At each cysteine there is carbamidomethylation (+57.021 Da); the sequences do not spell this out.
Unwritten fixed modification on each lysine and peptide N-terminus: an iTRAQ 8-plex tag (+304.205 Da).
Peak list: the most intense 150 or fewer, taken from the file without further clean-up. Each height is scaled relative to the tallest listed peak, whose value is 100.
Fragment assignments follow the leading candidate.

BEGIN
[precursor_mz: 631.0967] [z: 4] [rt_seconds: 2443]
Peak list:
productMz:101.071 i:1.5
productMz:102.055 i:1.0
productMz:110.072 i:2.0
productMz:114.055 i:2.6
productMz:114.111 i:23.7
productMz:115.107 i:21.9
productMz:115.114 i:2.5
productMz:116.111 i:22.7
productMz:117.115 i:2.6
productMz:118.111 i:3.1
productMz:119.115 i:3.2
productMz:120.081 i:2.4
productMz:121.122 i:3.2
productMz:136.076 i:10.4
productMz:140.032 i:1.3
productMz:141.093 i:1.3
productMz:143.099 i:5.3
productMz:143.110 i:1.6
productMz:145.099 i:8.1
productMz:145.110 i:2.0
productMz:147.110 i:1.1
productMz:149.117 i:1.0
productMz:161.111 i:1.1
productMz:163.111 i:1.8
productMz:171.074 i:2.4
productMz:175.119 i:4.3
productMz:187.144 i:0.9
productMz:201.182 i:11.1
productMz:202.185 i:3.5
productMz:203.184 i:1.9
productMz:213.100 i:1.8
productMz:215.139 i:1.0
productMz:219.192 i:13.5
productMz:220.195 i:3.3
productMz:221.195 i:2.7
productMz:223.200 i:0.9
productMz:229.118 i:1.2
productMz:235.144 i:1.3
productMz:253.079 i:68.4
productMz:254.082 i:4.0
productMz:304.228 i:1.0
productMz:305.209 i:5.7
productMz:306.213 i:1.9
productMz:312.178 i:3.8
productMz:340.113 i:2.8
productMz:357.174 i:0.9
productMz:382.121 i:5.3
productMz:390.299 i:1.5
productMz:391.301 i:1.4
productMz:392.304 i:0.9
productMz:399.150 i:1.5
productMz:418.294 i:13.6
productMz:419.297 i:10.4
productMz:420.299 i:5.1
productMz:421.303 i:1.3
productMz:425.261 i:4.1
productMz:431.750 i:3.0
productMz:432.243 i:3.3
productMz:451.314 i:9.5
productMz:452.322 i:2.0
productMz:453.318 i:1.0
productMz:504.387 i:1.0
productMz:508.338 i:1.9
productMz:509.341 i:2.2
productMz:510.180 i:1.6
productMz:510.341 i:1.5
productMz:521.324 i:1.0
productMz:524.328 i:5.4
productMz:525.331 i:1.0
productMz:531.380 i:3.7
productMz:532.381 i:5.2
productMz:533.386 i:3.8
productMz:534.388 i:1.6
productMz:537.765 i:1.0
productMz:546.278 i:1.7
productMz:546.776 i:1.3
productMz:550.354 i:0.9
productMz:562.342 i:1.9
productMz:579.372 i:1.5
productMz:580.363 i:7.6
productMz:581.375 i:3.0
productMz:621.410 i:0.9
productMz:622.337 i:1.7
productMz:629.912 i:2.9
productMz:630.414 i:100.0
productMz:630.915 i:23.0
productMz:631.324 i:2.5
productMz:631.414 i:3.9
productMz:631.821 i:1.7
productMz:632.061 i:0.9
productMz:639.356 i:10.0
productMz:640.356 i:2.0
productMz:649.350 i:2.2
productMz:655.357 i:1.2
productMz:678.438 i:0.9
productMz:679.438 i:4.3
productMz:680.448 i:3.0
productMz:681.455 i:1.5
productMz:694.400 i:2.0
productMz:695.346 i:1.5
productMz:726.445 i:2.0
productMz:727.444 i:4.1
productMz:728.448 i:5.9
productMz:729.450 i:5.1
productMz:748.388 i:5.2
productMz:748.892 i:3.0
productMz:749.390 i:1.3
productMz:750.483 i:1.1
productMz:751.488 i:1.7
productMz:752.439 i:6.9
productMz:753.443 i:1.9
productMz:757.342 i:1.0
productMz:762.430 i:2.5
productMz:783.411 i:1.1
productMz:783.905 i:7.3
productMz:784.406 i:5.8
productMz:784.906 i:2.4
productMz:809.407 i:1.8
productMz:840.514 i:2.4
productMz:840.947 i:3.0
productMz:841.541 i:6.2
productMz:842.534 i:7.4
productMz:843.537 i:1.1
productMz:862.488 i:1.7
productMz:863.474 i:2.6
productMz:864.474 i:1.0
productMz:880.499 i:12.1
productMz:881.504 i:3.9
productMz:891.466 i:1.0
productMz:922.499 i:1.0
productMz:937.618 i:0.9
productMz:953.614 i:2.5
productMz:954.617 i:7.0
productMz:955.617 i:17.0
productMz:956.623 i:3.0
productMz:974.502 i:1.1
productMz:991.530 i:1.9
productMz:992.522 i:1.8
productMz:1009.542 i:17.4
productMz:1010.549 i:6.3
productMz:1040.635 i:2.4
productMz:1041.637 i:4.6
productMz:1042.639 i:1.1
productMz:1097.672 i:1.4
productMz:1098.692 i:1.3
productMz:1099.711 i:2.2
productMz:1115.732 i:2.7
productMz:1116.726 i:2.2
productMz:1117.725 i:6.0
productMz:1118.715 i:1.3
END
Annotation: 451.314: y(1) | 580.363: y(2) | 679.438: y(3) | 418.294: b(1) | 655.357: b(9)²⁺ | 748.388: b(11)²⁺ | 783.905: b(12)²⁺ | 562.342: y(2)-H2O | 390.299: a(1) | 101.071: imm. Q | 102.055: imm. E | 110.072: imm. H | 136.076: imm. Y | 114.111: reporter ion | 115.107: reporter ion | 115.114: reporter ion | 116.111: reporter ion | 117.115: reporter ion | 118.111: reporter ion | 119.115: reporter ion | 121.122: reporter ion | 452.322: y(1) 13C | 748.892: b(11)²⁺ 13C | 749.390: b(11)²⁺ 13C2 | 784.406: b(12)²⁺ 13C | 784.906: b(12)²⁺ 13C2
Interpretation: IVEVSQHPDADALYVEK
Estimated probability: 90%
Modifications: only the fixed ones
Monoisotopic mass: 2520.3685 Da
Explained intensity: 22%
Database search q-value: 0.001
Protein: Tyrosine--tRNA ligase (C7M84_002630, A0A3R7MJV2)
Position in protein: 824-840
Species: Penaeus vannamei
Neutral mass: 2520.358 Da
Stretches of unproven order: V2-D9, A10-D11, L13-Y14

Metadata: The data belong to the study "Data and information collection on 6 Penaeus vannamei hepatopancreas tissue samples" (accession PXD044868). This one is from Penaeus vannamei. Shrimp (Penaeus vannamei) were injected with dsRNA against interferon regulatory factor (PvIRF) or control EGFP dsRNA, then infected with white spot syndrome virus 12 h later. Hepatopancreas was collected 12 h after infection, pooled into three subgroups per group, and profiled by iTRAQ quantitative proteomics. Conditions of this sample: material: hepatopancreas; treatment: white spot syndrome virus infection; time: 12 h post infection. The digesting enzyme was trypsin. Run on Q Exactive HF.